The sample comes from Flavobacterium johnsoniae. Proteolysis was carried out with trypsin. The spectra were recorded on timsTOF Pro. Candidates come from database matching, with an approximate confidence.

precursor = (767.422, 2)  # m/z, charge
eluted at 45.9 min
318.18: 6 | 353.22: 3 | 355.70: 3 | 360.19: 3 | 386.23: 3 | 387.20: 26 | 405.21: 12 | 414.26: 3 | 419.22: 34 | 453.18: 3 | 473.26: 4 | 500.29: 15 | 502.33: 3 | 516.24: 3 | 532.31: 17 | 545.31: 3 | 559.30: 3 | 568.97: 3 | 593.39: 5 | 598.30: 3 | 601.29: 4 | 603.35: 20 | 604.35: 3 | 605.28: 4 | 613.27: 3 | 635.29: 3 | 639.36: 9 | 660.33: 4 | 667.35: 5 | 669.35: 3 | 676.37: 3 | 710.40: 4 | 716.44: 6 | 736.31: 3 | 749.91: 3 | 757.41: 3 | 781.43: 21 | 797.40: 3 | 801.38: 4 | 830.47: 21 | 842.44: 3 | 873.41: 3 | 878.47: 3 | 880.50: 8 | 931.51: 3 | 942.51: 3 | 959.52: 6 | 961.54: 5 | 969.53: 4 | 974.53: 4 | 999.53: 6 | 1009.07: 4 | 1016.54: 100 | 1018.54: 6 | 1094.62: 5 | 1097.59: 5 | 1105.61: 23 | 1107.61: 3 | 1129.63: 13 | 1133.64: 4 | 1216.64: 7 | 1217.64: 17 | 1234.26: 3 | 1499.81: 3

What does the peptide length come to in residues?
Peptide length = 15 residues.

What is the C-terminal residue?
K (lysine).

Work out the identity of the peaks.
y4+ at 419.22, y5+ at 532.31, y6+ at 603.35, y7+ at 716.44, y8+ at 830.47, y9+ at 959.52, y10+ at 1016.54, y11+ at 1129.63, y12+ at 1216.64, b3+ at 318.18, b4+ at 405.21, b4-H2O+ at 387.20, b5-H2O+ at 500.29, b8-NH3+ at 801.38, b11-H2O+ at 1097.59

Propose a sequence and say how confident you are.
GIFSIGENLAISNAK (99%)

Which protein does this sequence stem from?
SusC-like TonB-dependent receptor (Fjoh_2020, A5FIC3), residues 347 to 361.

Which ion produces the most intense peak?
m/z 1016.54 is identified as y10+, representing the last 10 residues (GENLAISNAK), charge 1+.

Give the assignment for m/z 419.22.
That peak, m/z 419.22, is y4+: the last 4 residues (SNAK), charge 1+.